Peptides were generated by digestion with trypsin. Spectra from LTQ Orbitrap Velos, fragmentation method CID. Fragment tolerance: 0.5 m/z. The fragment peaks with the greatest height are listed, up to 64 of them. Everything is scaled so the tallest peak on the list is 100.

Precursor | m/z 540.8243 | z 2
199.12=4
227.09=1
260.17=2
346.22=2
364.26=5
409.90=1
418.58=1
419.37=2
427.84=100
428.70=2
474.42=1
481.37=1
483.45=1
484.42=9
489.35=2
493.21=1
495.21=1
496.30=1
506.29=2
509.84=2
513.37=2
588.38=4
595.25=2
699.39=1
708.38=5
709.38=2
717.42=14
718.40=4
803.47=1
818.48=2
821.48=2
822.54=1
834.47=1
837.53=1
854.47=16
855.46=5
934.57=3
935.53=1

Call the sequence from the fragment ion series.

From precursor m/z 540.8243 and charge 2+, the neutral mass comes to 1079.634 Da.

Stepping through the y ions from the C-terminus, beginning from water plus a proton (19.018):
y(n) 588.38: +569.36 = a gap that this step does not resolve
y(n) 717.42: +129.04 = E
y(n) 854.47: +137.05 = H
The last y ion falls 226.17 short of MH+, which corresponds to possibly E + P, or L/I + L/I (order not shown)

b series, N-terminal end first, starting from the mass of a proton (1.007):
b(n) 364.26: +363.25 = a gap that this step does not resolve
b(n) 708.38: +344.12 = a gap that this step does not resolve
b(n) 821.48: +113.10 = L/I
b(n) 934.57: +113.09 = L/I
Last b ion to whole peptide (MH+, less water): 128.06 = K/Q

The complement of y 588.38 lies 215.11 from b 708.38: possibly K/Q + S, or N + T (order not shown)

Putting the steps together: (226.17 Da)HE(215.11 Da)LL(K/Q). This is not a full sequence. I and L are not distinguished.

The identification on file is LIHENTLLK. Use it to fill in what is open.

226.17 Da is LI, whose residues add up to 226.168.
215.11 Da is NT, whose residues add up to 215.091.
The whole peptide comes to 1079.634 Da, against 1079.634 measured.

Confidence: very high
Annotation:
mz,ion
199.12,a2
346.22,b3-H2O
364.26,b3
427.84,y7^2
484.42,y8^2
588.38,y5
708.38,b6
709.38,b6 iso1
717.42,y6
718.40,y6 iso1
821.48,b7
822.54,b7 iso1
854.47,y7
855.46,y7 iso1
934.57,b8
935.53,b8 iso1